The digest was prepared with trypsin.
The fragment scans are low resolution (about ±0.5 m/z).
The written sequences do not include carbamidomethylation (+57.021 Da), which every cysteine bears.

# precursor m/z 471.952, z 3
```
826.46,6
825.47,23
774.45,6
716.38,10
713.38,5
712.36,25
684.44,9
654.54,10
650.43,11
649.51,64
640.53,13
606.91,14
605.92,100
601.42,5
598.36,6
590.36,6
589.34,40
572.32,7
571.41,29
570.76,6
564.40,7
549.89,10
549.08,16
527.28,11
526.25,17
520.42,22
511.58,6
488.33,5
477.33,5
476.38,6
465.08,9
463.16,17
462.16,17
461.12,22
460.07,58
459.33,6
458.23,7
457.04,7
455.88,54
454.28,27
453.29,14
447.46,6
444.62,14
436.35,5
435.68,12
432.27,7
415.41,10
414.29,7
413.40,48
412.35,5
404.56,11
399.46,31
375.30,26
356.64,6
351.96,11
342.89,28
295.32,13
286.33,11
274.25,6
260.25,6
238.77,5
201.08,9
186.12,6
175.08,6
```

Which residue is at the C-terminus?
Arginine (R).

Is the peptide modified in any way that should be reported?
No, nothing to report.

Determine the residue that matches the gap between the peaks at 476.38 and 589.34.
Here the gap is 112.96, a match for leucine or isoleucine (L/I) with its residue mass of 113.08.

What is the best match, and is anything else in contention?
GKNLLGEILTTVR (confident)

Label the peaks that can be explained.
y1 +R 175.08, y2 +V 274.25, y3 +T 375.30, y4 +T 476.38, y4(2+) 238.77, y5 +L 589.34, y5(2+) 295.32, y6(2+) +I 351.96, y8(2+) +GE 444.62, b2 +GK 186.12, b5 +NLL 526.25, b7 +GE 712.36, b7(2+) 356.64, b8 +I 825.47, b8(2+) 413.40, b10(2+) +LT 520.42, b11(2+) +T 570.76, y4-H2O 458.23, y6-H2O(2+) 342.89, y11-H2O(2+) 605.92, y5 13C 590.36, b7 13C 713.38, b8 13C 826.46

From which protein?
Enolase 4 (CGI_10020230, K1R4Q0), residues 838 to 850.

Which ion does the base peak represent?
The ion y11-H2O(2+) accounts for m/z 605.92: the last 11 residues (NLLGEILTTVR), charge 2+ after loss of water.